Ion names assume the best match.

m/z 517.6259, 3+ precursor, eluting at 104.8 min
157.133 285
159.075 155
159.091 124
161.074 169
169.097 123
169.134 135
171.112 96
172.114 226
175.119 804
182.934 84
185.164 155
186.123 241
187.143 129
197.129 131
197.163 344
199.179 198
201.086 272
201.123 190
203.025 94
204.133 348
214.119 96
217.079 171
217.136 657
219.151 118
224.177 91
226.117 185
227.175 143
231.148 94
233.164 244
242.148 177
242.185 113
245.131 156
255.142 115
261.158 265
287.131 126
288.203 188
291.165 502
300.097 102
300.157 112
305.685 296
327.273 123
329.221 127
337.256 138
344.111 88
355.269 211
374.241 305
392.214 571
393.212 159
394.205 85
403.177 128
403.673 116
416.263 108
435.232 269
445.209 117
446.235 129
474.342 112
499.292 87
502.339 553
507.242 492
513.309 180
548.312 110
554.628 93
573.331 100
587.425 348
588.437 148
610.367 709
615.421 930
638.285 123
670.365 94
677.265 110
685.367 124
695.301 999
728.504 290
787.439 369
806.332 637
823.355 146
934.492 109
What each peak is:
695.301	y7
615.421	b5
806.332	y8-NH3
392.214	y4
502.339	b4
291.165	y3
507.242	y5
587.425	a5
204.133	y2
374.241	internal LLF
728.504	b6
186.123	y2-H2O
355.269	b3
823.355	y8
337.256	b3-H2O
169.134	b3-H2O++
403.177	y8-H2O++
327.273	a3
638.285	y6
403.673	y8-NH3++
242.185	b2
474.342	a4
224.177	b2-H2O
Proposed peptide: KLLFILQGMDTSGK (confidence 0.99)
Modifications: none
Elemental formula: C70H119N17O20S
Theoretical neutral mass: 1549.8538 Da
Backbone bonds with an ion: 11 of 13
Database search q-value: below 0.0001
Protein's organism: Cupriavidus metallidurans
Neutral mass: 1549.856 Da
Residues the ladder does not order: K1-L2, G13-K14

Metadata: The sample was sourced from Cupriavidus metallidurans CH34. Cupriavidus metallidurans CH34 and its plasmid-free derivative AE104 were challenged with a toxic metal mix or starved of metals with EDTA and compared with untreated controls. Label-free bottom-up proteomics measured the proteome changes after 3 hours (1.5 cell duplications), in soluble and membrane fractions. Conditions of this sample: medium: Tris-buffered mineral salt medium with sodium gluconate. The peptides come from proteins digested with trypsin. The measurements used Orbitrap Exploris 480 as the mass spectrometer and HCD for fragmentation.